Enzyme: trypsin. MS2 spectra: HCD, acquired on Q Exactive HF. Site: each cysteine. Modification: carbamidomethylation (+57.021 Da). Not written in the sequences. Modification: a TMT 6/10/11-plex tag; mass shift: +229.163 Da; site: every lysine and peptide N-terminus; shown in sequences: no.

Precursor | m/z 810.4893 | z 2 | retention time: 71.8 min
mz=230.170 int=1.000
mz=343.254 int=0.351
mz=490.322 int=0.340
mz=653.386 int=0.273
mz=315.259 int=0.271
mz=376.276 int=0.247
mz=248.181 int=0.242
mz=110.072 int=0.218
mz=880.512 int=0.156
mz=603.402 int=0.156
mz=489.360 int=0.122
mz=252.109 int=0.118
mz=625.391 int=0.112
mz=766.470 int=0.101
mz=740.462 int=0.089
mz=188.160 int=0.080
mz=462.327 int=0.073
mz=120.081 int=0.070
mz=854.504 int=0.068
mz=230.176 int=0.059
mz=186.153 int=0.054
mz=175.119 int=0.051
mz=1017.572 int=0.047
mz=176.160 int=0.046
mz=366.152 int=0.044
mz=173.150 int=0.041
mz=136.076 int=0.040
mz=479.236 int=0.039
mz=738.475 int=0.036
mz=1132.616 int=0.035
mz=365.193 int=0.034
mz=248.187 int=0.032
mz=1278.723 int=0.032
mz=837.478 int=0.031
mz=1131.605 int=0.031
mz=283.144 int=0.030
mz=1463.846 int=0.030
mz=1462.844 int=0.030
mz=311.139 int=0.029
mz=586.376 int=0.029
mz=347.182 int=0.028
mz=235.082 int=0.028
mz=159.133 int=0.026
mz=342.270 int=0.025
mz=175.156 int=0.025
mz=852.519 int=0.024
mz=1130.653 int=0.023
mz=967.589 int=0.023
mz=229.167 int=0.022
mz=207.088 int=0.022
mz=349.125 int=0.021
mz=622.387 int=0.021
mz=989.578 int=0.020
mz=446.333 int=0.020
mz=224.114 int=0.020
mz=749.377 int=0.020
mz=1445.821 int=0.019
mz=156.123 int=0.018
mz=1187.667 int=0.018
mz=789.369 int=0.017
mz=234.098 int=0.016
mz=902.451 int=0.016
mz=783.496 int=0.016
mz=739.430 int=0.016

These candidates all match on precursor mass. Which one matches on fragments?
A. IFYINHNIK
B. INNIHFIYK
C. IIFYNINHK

A
Ion matches (b and y): 14 for A, 2 for B and 8 for C.

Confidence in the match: 99%
Fragment matches: 376.276: y1; 489.360: y2; 603.402: y3; 740.462: y4; 854.504: y5; 967.589: y6; 1130.653: y7; 343.254: b1; 490.322: b2; 653.386: b3; 766.470: b4; 880.512: b5; 1017.572: b6; 1131.605: b7; 586.376: y3-NH3; 837.478: y5-NH3; 315.259: a1; 462.327: a2; 625.391: a3; 738.475: a4; 852.519: a5; 989.578: a6; 224.114: int. NH-CO; 252.109: int. NH; 283.144: int. FY-CO; 311.139: int. FY; 365.193: int. INH; 366.152: int. NHN; 479.236: int. INHN; 110.072: H immonium; 120.081: F immonium; 136.076: Y immonium; 230.170: tag ion; 1132.616: b7 iso1